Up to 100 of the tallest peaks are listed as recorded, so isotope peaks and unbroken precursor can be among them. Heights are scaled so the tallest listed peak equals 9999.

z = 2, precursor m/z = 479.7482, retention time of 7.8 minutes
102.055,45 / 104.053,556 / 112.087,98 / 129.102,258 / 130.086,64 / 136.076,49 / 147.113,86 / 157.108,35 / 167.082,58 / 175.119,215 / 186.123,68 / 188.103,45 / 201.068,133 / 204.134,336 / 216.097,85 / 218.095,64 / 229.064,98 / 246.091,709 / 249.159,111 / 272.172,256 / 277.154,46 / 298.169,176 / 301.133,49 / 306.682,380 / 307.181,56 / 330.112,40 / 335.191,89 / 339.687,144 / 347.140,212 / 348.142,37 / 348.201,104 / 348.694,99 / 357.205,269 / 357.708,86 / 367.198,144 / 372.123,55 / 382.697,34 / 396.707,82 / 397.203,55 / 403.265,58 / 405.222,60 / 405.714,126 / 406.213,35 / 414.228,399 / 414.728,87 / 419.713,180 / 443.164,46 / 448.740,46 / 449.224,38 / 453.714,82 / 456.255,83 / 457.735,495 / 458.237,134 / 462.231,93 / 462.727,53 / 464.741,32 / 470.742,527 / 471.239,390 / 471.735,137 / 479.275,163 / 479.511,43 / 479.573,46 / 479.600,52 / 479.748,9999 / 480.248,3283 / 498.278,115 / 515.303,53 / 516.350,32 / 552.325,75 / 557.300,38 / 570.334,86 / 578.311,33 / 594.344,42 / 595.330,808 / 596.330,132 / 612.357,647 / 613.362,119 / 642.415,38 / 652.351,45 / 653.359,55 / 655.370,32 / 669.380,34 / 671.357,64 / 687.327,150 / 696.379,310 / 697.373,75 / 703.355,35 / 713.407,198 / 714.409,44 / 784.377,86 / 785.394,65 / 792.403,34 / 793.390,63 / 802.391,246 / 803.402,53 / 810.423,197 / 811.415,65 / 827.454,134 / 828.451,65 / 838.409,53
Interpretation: MNTPSRPR, confident, 99%
Elemental formula: C38H67N15O12S
Calculated monoisotopic mass: 957.4814 Da
Mass error: +0.4 ppm
Protein match: Pyruvate kinase (Amuc_0431, B2UNF7)
Residues: 1-8
Order taken from the database: S5-R6
Assigned peaks: 104.05 immonium M; 112.09 immonium R-NH3; 157.11 y1-H2O; 175.12 y1; 188.10 internal NT-CO; 216.10 internal NT; 218.10 a2; 229.06 b2-NH3; 246.09 b2; 272.17 y2; 298.17 y5-NH3++; 306.68 y5++; 307.18 y5++ iso1; 330.11 b3-NH3; 347.14 b3; 348.14 b3 iso1; 348.20 y6-H2O++; 348.69 y6-NH3++; 357.21 y6++; 357.71 y6++ iso1; 405.22 y7-H2O++; 405.71 y7-NH3++; 406.21 y7-NH3++ iso1; 414.23 y7++; 414.73 y7++ iso1; 470.74 prec-H2O++; 471.24 prec-H2O++ iso1; 479.75 prec++; 480.25 prec++ iso1; 498.28 y4-NH3; 515.30 y4; 594.34 y5-H2O; 595.33 y5-NH3; 596.33 y5-NH3 iso1; 612.36 y5; 613.36 y5 iso1; 687.33 b6; 696.38 y6-NH3; 713.41 y6; 714.41 y6 iso1; 784.38 b7; 810.42 y7-NH3; 827.45 y7; 828.45 y7 iso1

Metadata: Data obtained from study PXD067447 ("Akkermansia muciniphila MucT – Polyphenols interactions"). Material from Akkermansia muciniphila ATCC BAA-835 was analysed. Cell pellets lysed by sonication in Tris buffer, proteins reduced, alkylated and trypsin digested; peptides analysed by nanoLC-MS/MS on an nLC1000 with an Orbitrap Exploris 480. Sample details: strain: MucT (ATCC BAA-835); material: cells; medium: basal medium; treatment: vehicle control; time: 12 h. Digested with trypsin. The instrument in this experiment was Orbitrap Exploris 480; ions were fragmented by HCD.